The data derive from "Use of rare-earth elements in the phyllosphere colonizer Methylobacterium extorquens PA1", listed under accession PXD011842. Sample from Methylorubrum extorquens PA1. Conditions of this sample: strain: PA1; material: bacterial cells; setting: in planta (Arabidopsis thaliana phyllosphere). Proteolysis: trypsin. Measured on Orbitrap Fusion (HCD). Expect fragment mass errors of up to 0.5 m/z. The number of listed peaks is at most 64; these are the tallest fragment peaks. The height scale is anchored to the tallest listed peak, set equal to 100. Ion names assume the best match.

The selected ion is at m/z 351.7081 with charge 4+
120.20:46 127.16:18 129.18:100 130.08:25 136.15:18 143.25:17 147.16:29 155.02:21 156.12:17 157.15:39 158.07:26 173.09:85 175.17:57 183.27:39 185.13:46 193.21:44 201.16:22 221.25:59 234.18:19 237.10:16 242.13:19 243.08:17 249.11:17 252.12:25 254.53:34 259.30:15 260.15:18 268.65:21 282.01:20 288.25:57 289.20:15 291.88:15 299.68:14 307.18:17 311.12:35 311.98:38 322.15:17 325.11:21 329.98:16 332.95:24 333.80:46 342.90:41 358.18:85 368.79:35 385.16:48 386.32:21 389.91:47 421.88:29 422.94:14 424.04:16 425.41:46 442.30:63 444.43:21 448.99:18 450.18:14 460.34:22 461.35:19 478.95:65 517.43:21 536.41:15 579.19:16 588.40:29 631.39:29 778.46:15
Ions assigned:
175.17: y_1 +R
288.25: y_2 +I
385.16: y_3 +P
193.21: y_3++
442.30: y_4 +G
536.41: b_4
268.65: b_4++
778.46: b_6 +IE
389.91: b_6++
425.41: b_7++ +A
157.15: y_1-H2O
631.39: b_5-H2O
Best hit: LHREIEALGPIR
Conf.: 0.99
PTMs: none
Formula: C62H106N20O17
Calculated mass: 1402.8045 Da
Precursor error: -0.8 ppm
Explained intensity: 24%
Cleavages seen: 7 of 11
Neutral mass: 1402.803 Da
Order not fixed by the main ion series: L1-E4, I5-E6